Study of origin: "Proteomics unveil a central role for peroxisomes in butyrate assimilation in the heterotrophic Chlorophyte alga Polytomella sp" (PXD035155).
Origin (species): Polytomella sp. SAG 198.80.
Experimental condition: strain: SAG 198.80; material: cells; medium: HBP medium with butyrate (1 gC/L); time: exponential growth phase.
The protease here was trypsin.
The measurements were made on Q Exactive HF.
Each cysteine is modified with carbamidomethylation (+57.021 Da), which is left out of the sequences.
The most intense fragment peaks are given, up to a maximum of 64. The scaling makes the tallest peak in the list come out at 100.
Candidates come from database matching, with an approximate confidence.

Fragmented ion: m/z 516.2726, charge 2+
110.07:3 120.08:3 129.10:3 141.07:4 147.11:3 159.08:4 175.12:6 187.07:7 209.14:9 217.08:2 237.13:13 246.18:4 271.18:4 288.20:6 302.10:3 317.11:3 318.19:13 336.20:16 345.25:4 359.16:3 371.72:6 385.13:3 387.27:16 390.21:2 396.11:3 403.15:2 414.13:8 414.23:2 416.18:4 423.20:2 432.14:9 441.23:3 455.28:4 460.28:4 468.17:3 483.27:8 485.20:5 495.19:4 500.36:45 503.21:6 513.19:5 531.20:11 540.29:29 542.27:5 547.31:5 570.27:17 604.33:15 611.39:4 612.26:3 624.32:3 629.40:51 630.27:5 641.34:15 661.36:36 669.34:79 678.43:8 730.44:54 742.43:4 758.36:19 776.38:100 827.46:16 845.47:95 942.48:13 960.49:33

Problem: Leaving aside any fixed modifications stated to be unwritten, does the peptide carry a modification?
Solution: No.

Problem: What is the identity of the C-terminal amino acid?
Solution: That is arginine (R).

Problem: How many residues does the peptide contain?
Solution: The peptide is 9 residues long.

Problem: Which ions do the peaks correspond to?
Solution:
- 159.08: a2
- 175.12: y1
- 187.07: b2
- 217.08: int. DT
- 271.18: y2-NH3
- 288.20: y2
- 302.10: b3
- 385.13: b4-H2O
- 387.27: y3
- 403.15: b4
- 414.23: y7-H2O(2+)
- 500.36: y4
- 611.39: y5-H2O
- 629.40: y5
- 730.44: y6
- 827.46: y7-H2O
- 845.47: y7
- 942.48: y8-H2O
- 960.49: y8

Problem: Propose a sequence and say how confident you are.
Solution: ADDTELVIR
Chance of being right: 99%

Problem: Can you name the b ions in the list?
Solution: b2, b3 and b4.